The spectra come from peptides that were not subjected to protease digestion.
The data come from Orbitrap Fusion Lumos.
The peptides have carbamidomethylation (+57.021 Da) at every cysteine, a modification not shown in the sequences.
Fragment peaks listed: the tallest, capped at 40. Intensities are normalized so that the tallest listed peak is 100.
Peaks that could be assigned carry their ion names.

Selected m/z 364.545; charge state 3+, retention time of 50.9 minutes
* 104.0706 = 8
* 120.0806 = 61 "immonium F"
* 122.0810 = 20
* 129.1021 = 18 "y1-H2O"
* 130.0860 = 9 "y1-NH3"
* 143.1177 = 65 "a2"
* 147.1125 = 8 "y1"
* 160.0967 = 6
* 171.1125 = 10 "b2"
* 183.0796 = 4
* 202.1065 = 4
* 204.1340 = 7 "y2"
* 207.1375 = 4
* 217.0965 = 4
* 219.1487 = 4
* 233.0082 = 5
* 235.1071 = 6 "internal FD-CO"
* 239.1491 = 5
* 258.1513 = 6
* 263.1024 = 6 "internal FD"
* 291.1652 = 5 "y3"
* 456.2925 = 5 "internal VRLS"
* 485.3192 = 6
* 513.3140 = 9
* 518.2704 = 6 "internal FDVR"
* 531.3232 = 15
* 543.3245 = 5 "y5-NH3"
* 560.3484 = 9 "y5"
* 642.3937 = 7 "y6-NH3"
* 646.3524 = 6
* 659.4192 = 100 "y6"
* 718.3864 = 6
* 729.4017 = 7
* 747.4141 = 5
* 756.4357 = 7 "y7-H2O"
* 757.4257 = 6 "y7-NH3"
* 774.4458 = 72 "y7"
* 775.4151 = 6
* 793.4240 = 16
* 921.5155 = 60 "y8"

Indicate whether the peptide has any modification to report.
The answer is no.

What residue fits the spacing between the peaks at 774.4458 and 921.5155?
The gap amounts to 147.0697; the matching residue is phenylalanine (F) at residue mass 147.0684.

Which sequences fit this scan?
AVFDVRLSGK
Confidence: 99%
Also possible: none

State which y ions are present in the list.
y1, y2, y3, y5, y6, y7 and y8.

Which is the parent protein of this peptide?
Multivesicular body subunit 12A (MVB12A, Q96EY5), residues 118 to 127.